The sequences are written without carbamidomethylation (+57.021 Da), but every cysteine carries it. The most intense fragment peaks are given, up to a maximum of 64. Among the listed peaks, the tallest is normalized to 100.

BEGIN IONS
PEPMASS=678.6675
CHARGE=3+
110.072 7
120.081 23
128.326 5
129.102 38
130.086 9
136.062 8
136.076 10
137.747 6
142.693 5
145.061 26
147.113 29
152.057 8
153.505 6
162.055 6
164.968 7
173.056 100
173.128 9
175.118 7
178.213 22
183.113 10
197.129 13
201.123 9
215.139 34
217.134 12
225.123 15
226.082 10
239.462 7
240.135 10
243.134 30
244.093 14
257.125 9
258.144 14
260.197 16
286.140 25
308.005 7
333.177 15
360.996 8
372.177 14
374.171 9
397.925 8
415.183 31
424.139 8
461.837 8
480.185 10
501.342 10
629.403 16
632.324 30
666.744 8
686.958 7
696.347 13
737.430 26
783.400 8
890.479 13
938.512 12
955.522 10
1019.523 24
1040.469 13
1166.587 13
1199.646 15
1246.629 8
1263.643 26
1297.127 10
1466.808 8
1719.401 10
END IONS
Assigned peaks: 147.11 [y1]; 260.20 [y2]; 501.34 [y4]; 629.40 [y6]; 890.48 [y8]; 1019.52 [y9]; 1166.59 [y10]; 1263.64 [y11]; 632.32 [y11^2+]; 129.10 [y1-18]; 130.09 [y1-17]; 955.52 [y9-64]; 1199.65 [y11-64]; 1246.63 [y11-17]; 257.13 [int(GAQ)]; 372.18 [int(ELE)]; 374.17 [int(PFE)]; 120.08 [imm(F)]
Suggested sequence: [+42.0106]-EIELENPFENM[+15.9949]GAQLLK isolated at M+1, probability 85%
Elemental formula: C89H141N21O31S
Theoretical neutral mass: 2031.9823 Da
Explained intensity: 33%
Cleavages seen: 8 of 16
Order not shown by the fragments: E1-N6, N10-M11, G12-A13, Q14-L15

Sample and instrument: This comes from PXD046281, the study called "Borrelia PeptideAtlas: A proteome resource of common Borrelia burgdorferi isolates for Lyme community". The sample analysed here came from Borreliella burgdorferi. Sample details: run type: fraction series; strain: B31-5A4; extract: total proteome, high pH reversed-phase fractionation; fraction: fraction 1.